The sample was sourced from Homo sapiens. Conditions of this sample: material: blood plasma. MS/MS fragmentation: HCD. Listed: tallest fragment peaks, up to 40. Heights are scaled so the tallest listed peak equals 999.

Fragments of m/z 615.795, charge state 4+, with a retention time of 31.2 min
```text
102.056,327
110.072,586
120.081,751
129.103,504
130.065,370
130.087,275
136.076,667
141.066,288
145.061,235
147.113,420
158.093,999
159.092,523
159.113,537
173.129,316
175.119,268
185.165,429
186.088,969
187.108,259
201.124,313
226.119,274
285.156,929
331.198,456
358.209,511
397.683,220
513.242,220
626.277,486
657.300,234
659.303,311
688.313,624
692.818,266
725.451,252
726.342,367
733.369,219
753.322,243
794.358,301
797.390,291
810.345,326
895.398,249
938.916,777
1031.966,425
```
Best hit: NAVISVSGINHDVTSGDHGDYFR, probability 0.99
Formula: C105H158N32O37; Intensity explained: 65%; Source protein: Carboxypeptidase N catalytic chain (CPN1, P15169); Residues: 356-378; Protein's organism: Homo sapiens; Observed mass: 2459.151 Da; Residues whose order the peaks leave open: N1-A2, S5-V6, G8-I9, H11-D17, G19-D20, Y21-F22
Ion assignments:
158.09	a2
186.09	b2
285.16	b3
938.92	y17++
120.08	imm(F)
136.08	imm(Y)
688.31	y19+++
110.07	imm(H)
159.11	int. SV-CO
626.28	y17+++
1031.97	y19++
810.35	y14++
173.13	int. IS-CO
201.12	int. IS
659.30	b20+++
794.36	y6
175.12	y1
187.11	int. SV
895.40	y16++
753.32	y13++
145.06	int. SG
657.30	y5
397.68	y6++